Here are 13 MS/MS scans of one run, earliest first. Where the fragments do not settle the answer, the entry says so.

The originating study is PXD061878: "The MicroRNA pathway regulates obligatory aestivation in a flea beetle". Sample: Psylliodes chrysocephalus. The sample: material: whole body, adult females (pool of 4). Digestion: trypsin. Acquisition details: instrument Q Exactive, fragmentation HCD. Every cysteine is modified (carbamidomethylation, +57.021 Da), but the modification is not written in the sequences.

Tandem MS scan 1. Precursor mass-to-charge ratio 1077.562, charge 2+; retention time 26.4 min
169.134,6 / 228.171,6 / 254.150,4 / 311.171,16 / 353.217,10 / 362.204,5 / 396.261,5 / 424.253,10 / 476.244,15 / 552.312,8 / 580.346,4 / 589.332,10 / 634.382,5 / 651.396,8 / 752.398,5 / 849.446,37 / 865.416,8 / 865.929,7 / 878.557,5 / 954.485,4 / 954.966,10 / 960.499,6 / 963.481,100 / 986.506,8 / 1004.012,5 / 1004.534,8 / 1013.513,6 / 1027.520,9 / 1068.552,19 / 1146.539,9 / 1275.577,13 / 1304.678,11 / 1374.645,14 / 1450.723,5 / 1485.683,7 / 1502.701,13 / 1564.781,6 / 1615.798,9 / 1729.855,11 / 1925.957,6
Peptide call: VKPVNLQVECHPYLNQSK as its M+1 isotope [0.99]
Modifications: only the fixed ones; Theoretical neutral mass: 2152.1099 Da; Matched intensity: 85%; Bond coverage: 16 of 17; Measured neutral mass: 2153.109 Da (M+1 peak)
Fragment annotation:
b2: 228.171
int. PVN: 311.171
y3: 362.204
int. PVNL: 424.253
y4: 476.244
int. PVNLQ: 552.312
y5: 589.332
y6: 752.398
y7: 849.446
y14^2+: 865.416
b8: 878.557
y16-H2O^2+: 954.485
y16-NH3^2+: 954.966
b16^2+: 960.499
y16^2+: 963.481
y8: 986.506
b17^2+: 1004.012
y17^2+: 1027.520
prec-NH3^2+: 1068.552
y9: 1146.539
y10: 1275.577
b11: 1304.678
y11: 1374.645
y12-NH3: 1485.683
y12: 1502.701
b13: 1564.781
y13: 1615.798
y14: 1729.855
y16: 1925.957

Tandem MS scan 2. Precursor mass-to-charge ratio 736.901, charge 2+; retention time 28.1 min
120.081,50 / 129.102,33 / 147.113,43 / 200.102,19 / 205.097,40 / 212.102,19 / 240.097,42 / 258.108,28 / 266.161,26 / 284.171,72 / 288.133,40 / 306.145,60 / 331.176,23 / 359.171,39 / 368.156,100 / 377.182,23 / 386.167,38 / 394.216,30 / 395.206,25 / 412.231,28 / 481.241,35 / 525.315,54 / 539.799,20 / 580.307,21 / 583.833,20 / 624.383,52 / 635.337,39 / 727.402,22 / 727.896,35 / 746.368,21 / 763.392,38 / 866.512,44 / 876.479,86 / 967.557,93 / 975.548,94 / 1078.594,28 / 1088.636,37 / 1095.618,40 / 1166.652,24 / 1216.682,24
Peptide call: FGTAQTEIVLQHK as its M+1 isotope [0.99]
Modifications: none; Theoretical neutral mass: 1470.7831 Da; Matched intensity: 54%; Bond coverage: 10 of 12; Measured neutral mass: 1471.787 Da (M+1 peak)
Fragment annotation:
imm F: 120.081
y1-H2O: 129.102
y1: 147.113
int. AQ: 200.102
b2: 205.097
y2-H2O: 266.161
y2: 284.171
b3-H2O: 288.133
b3: 306.145
b4-H2O: 359.171
b4: 377.182
y3-NH3: 395.206
y3: 412.231
y4: 525.315
y9-NH3^2+: 539.799
y10^2+: 583.833
y5: 624.383
y7: 866.512
y8: 967.557
y9-NH3: 1078.594
y9: 1095.618
y10: 1166.652

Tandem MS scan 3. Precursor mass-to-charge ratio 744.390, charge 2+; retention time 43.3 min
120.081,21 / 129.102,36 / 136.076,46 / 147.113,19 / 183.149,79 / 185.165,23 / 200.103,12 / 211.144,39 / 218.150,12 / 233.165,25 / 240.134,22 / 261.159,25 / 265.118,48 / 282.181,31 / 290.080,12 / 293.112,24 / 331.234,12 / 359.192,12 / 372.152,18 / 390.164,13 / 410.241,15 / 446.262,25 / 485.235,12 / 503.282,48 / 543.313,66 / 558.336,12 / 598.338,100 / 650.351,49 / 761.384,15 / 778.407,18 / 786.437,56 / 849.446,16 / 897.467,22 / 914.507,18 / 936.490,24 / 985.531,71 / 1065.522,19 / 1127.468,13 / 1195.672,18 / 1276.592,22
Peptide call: EYPIAQGSVPDIAK [0.75]
Measured neutral mass: 1486.765 Da
Fragment annotation:
y1-H2O: 129.102
imm Y: 136.076
y1: 147.113
int. PI-CO: 183.149
int. AQ: 200.103
int. PI: 211.144
y2: 218.150
a2: 265.118
int. PIA: 282.181
b2: 293.112
y3: 331.234
b3-H2O: 372.152
b3: 390.164
int. PIAQ: 410.241
y4: 446.262
b4-H2O: 485.235
y5: 543.313
y12^2+: 598.338
y8: 786.437
y9-NH3: 897.467
y10: 985.531
y12: 1195.672

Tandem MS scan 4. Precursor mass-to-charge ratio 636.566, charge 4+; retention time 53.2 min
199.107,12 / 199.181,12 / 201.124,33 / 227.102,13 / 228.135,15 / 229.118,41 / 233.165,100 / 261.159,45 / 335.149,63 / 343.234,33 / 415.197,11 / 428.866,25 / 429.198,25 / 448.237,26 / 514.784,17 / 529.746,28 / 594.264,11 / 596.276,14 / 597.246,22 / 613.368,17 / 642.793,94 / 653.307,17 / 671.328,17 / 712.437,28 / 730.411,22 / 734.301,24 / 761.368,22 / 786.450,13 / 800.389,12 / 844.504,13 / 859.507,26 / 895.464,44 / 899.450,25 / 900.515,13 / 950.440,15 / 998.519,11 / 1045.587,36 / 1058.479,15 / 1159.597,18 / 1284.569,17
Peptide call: FIVEVKDNVDVPEGGPIHFDCR as its M+1 isotope [0.90]
Modifications: only the fixed ones; Theoretical neutral mass: 2541.2322 Da; Matched intensity: 59%; Bond coverage: 8 of 21; Measured neutral mass: 2542.235 Da (M+1 peak)
Fragment annotation:
int. PE-CO: 199.107
int. VE-CO: 201.124
int. PE: 227.102
int. VE: 229.118
a2: 233.165
b2: 261.159
y2: 335.149
y6-H2O^2+: 415.197
y11^3+: 428.866
y11^3+ iso1: 429.198
y9^2+: 529.746
y10^2+: 594.264
y4: 597.246
y11^2+: 642.793
y5: 734.301
y20^3+: 761.368
y9: 1058.479
b10: 1159.597
y11: 1284.569

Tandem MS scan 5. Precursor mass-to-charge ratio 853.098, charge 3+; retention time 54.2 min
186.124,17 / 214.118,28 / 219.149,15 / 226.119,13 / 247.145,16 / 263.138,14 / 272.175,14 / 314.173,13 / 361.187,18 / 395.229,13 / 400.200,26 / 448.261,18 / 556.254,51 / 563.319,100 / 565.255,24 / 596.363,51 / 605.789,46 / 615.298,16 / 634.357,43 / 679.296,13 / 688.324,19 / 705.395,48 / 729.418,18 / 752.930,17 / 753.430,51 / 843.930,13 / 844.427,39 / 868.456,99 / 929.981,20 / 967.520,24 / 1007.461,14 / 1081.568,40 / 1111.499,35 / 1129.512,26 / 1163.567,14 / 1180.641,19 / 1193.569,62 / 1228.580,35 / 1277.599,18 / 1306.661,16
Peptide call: AVNEGGKGEDATVFVNVYAAPAFTK as its M+2 isotope [0.90]
Modifications: none; Theoretical neutral mass: 2554.2704 Da; Matched intensity: 62%; Bond coverage: 10 of 24; Measured neutral mass: 2556.272 Da (M+2 peak)
Fragment annotation:
int. GK: 186.124
int. VN: 214.118
int. VF-CO: 219.149
int. VF: 247.145
int. VY: 263.138
int. FVN: 361.187
y3: 395.229
b12-H2O^2+: 556.254
y5: 563.319
b12^2+: 565.255
b13-H2O^2+: 605.789
y6: 634.357
b14^2+: 688.324
y7: 705.395
y8: 868.456
y9: 967.520
y10: 1081.568
b12-H2O: 1111.499
b12: 1129.512
y11: 1180.641
b13: 1228.580

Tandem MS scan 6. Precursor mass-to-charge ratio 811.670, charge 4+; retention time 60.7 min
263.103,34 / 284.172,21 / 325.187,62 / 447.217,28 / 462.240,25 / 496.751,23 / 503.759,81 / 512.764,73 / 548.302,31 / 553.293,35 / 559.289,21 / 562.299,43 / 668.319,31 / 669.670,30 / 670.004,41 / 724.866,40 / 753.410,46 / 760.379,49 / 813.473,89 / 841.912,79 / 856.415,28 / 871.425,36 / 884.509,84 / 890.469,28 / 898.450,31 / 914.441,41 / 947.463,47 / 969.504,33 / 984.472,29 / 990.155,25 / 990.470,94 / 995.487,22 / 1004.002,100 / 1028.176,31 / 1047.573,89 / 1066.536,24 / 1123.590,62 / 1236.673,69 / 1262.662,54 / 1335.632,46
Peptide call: IPVNSHFQTVLPNIYAIGDCIHGPMLAHK as its M+1 isotope [0.90]
Modifications: only the fixed ones; Theoretical neutral mass: 3241.6529 Da; Matched intensity: 56%; Bond coverage: 12 of 28; Measured neutral mass: 3242.651 Da (M+1 peak)
Fragment annotation:
y2: 284.172
int. LPN: 325.187
b8^2+: 462.240
b9-H2O^2+: 503.759
b9^2+: 512.764
b10-H2O^2+: 553.293
int. PNIYA: 559.289
b10^2+: 562.299
y12^2+: 668.319
y18^3+: 669.670
y18^3+ iso1: 670.004
y13^2+: 724.866
y7: 753.410
y14^2+: 760.379
y15^2+: 841.912
y8: 890.469
y16^2+: 898.450
y18-NH3^2+: 995.487
y18^2+: 1004.002
b10: 1123.590
b11: 1236.673
y12: 1335.632

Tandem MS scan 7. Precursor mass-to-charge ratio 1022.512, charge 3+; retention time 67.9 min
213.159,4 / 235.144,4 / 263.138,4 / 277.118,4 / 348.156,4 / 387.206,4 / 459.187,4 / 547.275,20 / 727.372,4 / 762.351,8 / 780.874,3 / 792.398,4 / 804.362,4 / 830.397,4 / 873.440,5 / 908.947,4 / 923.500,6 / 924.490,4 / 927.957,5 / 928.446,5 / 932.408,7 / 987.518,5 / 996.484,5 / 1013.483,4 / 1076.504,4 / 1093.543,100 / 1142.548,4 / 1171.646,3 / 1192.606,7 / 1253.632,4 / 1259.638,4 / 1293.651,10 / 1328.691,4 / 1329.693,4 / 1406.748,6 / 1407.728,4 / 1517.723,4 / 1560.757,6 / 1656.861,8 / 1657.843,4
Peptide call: EFAEAGAQQPIKECVLTVPGFFNQVER as its M+1 isotope [0.90]
Modifications: only the fixed ones; Theoretical neutral mass: 3063.5124 Da; Matched intensity: 67%; Bond coverage: 11 of 26; Measured neutral mass: 3064.514 Da (M+1 peak)
Fragment annotation:
int. VL: 213.159
b2: 277.118
b3: 348.156
b4-H2O: 459.187
y9^2+: 547.275
y6: 792.398
b8: 804.362
b17-H2O^2+: 927.957
b17-NH3^2+: 928.446
b9: 932.408
y8: 996.484
y9-NH3: 1076.504
y9: 1093.543
b11: 1142.548
y10: 1192.606
b12-NH3: 1253.632
y11: 1293.651
y12: 1406.748

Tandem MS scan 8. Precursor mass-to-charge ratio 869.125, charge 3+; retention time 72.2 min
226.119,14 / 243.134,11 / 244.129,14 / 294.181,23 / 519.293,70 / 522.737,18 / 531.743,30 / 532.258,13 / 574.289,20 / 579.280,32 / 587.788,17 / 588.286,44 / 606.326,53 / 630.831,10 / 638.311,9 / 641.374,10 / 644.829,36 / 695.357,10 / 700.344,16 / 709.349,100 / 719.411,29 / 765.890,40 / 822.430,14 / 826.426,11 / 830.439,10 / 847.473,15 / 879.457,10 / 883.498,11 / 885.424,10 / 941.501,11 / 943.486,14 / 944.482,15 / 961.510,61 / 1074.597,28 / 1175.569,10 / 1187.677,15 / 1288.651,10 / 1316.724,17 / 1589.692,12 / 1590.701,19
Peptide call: AATPSHLCHSLIELLNQISPQFK as its M+1 isotope [0.99]
Modifications: only the fixed ones; Theoretical neutral mass: 2603.3530 Da; Matched intensity: 82%; Bond coverage: 12 of 22; Measured neutral mass: 2604.353 Da (M+1 peak)
Fragment annotation:
b3-H2O: 226.119
int. IE: 243.134
b3: 244.129
y2: 294.181
y4: 519.293
b10-H2O^2+: 522.737
b10^2+: 531.743
b11-H2O^2+: 579.280
b11^2+: 588.286
y5: 606.326
b12^2+: 644.829
b13-H2O^2+: 700.344
b13^2+: 709.349
y6: 719.411
b14^2+: 765.890
b15^2+: 822.430
y7-NH3: 830.439
y7: 847.473
b16^2+: 879.457
b17^2+: 943.486
y8-NH3: 944.482
y8: 961.510
y9: 1074.597
b11: 1175.569
y10: 1187.677
b12: 1288.651
y11: 1316.724

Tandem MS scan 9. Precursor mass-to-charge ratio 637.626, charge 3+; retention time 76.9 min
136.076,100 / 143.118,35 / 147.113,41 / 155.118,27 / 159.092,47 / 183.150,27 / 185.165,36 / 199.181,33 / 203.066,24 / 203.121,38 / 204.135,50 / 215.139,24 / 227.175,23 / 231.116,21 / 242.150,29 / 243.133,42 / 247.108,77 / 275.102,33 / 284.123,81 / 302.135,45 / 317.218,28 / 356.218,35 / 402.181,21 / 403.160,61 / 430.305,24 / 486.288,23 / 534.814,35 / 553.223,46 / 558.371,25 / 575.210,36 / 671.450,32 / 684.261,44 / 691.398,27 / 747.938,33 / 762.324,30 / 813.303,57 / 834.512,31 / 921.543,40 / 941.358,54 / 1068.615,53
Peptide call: VMGNPIGWLQEMCMSR as its M+2 isotope [0.90]
Modifications: only the fixed ones; Theoretical neutral mass: 1907.8515 Da; Matched intensity: 21%; Bond coverage: 6 of 15; Measured neutral mass: 1909.856 Da (M+2 peak)
Fragment annotation:
imm W: 159.092
a2: 203.121
b2: 231.116
b4: 402.181
y4: 553.223
y5: 684.261
y6: 813.303
y7: 941.358

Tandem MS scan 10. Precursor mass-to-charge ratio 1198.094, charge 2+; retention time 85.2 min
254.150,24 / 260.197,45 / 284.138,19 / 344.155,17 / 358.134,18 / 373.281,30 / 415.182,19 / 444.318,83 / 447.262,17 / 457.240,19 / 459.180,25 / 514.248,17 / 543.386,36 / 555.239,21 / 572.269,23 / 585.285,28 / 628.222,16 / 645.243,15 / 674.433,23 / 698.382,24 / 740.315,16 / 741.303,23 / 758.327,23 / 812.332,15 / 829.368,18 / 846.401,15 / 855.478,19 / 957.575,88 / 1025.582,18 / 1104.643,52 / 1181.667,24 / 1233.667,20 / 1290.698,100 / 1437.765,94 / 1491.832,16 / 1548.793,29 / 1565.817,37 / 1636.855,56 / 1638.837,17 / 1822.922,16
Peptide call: ITGANDGEAQFGEFPWMVAILK as its M+1 isotope [0.99]
Modifications: none; Theoretical neutral mass: 2393.1726 Da; Matched intensity: 70%; Bond coverage: 12 of 21; Measured neutral mass: 2394.173 Da (M+1 peak)
Fragment annotation:
b3-H2O: 254.150
y2: 260.197
int. PW: 284.138
int. TGAN: 344.155
int. GAND: 358.134
y3: 373.281
int. PWM: 415.182
y4: 444.318
b5: 457.240
int. PWMV: 514.248
y5: 543.386
b6-NH3: 555.239
b6: 572.269
int. PWMVA: 585.285
y6: 674.433
b8-H2O: 740.315
b8-NH3: 741.303
b8: 758.327
b9: 829.368
y10: 1233.667
y11: 1290.698
y12: 1437.765
y13-NH3: 1548.793
y13: 1565.817
y14: 1636.855
y16: 1822.922

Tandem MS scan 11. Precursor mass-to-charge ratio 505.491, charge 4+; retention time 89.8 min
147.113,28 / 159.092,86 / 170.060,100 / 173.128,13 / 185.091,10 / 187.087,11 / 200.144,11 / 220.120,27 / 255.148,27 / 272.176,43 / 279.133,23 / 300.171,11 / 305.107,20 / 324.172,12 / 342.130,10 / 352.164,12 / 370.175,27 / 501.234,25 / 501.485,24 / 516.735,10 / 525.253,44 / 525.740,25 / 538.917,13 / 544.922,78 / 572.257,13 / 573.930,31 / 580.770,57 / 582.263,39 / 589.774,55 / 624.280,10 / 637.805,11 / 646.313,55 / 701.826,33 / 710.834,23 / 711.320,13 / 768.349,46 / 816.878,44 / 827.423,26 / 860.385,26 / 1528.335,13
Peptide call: WISPDELEALYQEFIK and a calcium ion in place of two protons (+37.947 Da), position not fixed by the fragments [0.90]
Measured neutral mass: 2017.935 Da
Fragment annotation:
y1: 147.113
imm W: 159.092
int. SP: 185.091
a2: 272.176
b2: 300.171
int. PDE: 342.130
prec-NH3^4+: 501.234
prec-NH3^4+ iso1: 501.485
y8-NH3^2+: 516.735
y8^2+: 525.253
y9-H2O^2+: 580.770
y9^2+: 589.774
y10-NH3^2+: 637.805
y10^2+: 646.313
y11-H2O^2+: 701.826
y11^2+: 710.834
y12^2+: 768.349
y13^2+: 816.878

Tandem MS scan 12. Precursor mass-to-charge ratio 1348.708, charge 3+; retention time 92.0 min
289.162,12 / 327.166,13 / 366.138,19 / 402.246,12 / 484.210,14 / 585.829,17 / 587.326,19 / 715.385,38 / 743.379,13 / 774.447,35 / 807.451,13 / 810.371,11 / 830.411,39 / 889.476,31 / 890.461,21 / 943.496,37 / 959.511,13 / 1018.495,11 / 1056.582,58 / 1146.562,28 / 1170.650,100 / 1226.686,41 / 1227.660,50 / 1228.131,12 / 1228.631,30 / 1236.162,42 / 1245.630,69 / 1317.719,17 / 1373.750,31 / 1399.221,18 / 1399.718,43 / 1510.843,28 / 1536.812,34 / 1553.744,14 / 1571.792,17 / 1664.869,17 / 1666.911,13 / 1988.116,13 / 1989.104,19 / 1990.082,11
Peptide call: TPATIQMFQQVPTQPGQNSPLLQYFGILLDQGQLNR as its M+2 isotope [0.98]
Modifications: none; Theoretical neutral mass: 4041.0782 Da; Matched intensity: 61%; Bond coverage: 18 of 35; Measured neutral mass: 4043.102 Da (M+2 peak)
Fragment annotation:
y2: 289.162
int. PTQ: 327.166
y3: 402.246
y5: 587.326
y6: 715.385
b7: 743.379
y7: 830.411
y15^2+: 889.476
y8: 943.496
b9: 1018.495
y9: 1056.582
b10: 1146.562
y11: 1226.686
y22^2+: 1236.162
b11: 1245.630
y12: 1373.750
y25^2+: 1399.221
y25^2+ iso1: 1399.718
y13: 1536.812
b14: 1571.792
y14: 1664.869
y17: 1988.116
y17 iso1: 1989.104

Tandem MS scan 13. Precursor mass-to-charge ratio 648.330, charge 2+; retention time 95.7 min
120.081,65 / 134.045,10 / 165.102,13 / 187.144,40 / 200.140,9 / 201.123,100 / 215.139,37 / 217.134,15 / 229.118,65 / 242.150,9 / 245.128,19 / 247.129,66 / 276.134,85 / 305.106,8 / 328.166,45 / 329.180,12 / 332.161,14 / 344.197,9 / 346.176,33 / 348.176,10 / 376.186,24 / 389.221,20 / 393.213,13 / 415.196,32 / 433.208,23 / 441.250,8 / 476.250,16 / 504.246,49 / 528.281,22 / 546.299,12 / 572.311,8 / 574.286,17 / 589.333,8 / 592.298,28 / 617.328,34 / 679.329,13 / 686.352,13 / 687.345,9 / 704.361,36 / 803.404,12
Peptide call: DIFQLSPFTID [0.99]
Modifications: none; Theoretical neutral mass: 1294.6445 Da; Matched intensity: 85%; Bond coverage: 8 of 10; Measured neutral mass: 1294.645 Da; Cleavage: one end was not made by the enzyme
Fragment annotation:
imm F: 120.081
y1: 134.045
int. TI-CO: 187.144
a2: 201.123
int. TI: 215.139
int. PF-CO: 217.134
b2: 229.118
int. QL: 242.150
int. PF: 245.128
y2: 247.129
int. FQ: 276.134
int. PFT-H2O: 328.166
int. QLS: 329.180
int. SPF: 332.161
int. PFT: 346.176
y3: 348.176
b3: 376.186
int. IFQ: 389.221
int. SPFT: 433.208
a4: 476.250
b4: 504.246
y5-H2O: 574.286
a5: 589.333
y5: 592.298
b5: 617.328
y6: 679.329
b6-H2O: 686.352
b6: 704.361